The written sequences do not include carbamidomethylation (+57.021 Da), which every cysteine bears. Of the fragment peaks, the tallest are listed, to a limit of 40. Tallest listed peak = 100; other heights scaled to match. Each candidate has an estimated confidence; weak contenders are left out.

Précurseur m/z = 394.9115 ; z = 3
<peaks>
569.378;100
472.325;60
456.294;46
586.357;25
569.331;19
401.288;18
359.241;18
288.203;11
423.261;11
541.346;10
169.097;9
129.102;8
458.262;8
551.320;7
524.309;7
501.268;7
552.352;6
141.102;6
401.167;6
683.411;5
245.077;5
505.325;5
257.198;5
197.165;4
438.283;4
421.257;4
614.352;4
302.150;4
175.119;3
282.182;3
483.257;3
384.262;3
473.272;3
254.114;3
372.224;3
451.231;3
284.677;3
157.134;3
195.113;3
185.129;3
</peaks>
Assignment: KKDELPAIRL
Estimated confidence: 0.99
Formula: C53H95N15O15
Error: -0.5 ppm
Matched intensity: 63%
From protein: Protein disulfide-isomerase 2 (pdi-2, Q17770)
Location: 304-313
Species: Caenorhabditis elegans
Precursor neutral mass: 1181.713 Da
Labelled peaks:
- 129.102: b2^2+
- 141.102: internal-PA-28
- 157.134: internal-AI-28
- 169.097: internal-PA
- 185.129: internal-AI
- 245.077: internal-DE
- 257.198: b2
- 282.182: internal-LPA
- 288.203: y2
- 372.224: b3
- 384.262: y3-17
- 401.288: y3
- 438.283: internal-PAIR
- 472.325: y4
- 473.272: a4
- 483.257: b4-18
- 501.268: b4
- 552.352: y5-17
- 569.378: y5
- 586.357: a5
- 614.352: b5

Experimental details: This sample is of Caenorhabditis elegans origin. Recorded for this sample: strain: syp-4::ha(ie29); gfp::cosa-1(meIs8); genotype: HA-tagged SYP-4, GFP-tagged COSA-1; material: meiotic nuclei from germline; time: young adult (48 hours after L1); medium: peptone-enriched nematode growth medium with E. coli OP50; treatment: bait: anti-HA antibody (SYP-4::HA); extract: anti-HA immunoprecipitation, in-gel digestion. Digest: chymotrypsin.